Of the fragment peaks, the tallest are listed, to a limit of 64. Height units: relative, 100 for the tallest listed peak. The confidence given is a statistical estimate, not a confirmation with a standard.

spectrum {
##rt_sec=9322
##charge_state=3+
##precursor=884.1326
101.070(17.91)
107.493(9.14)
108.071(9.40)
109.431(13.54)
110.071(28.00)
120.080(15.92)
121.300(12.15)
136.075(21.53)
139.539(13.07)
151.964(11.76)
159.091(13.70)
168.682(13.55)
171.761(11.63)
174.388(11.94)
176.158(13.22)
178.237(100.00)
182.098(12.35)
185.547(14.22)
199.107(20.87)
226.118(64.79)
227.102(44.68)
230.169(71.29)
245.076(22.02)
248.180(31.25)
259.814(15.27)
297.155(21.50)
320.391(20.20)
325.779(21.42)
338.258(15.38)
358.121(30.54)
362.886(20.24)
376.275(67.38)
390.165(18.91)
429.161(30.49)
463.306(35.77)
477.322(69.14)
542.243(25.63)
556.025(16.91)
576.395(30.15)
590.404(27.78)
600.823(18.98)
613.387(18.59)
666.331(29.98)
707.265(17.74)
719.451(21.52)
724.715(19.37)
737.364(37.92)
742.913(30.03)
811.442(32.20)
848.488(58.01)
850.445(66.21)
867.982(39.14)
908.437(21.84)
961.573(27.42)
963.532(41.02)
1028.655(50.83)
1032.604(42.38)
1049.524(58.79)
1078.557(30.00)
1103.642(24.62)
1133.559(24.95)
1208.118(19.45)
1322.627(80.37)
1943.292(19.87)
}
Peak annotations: 376.275 (y1), 477.322 (y2), 590.404 (y3), 719.451 (y4), 848.488 (y5), 961.573 (y6), 1032.604 (y7), 1103.642 (y8), 666.331 (b4), 737.364 (b5), 850.445 (b6), 963.532 (b7), 1078.557 (b8), 1322.627 (b10), 297.155 (int. PQA), 101.070 (Imm-Q), 120.080 (Imm-F), 230.169 (tag ion)
Possible peptides: {"(tmt)-SFSDALIDEDPQAALEELTK(tmt)": "99%"}
Theoretical neutral mass: 2649.3791 Da; Precursor mass error: -1.2 ppm; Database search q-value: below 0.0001; Taxon: Felis catus; Residues the ladder does not order: S1-D4, E9-D10, P11-Q12

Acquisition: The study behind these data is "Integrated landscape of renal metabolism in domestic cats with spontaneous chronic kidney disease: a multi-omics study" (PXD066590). Sample organism: Felis catus. Proteins were subjected to digestion with trypsin. Source instrument: Orbitrap Fusion Lumos.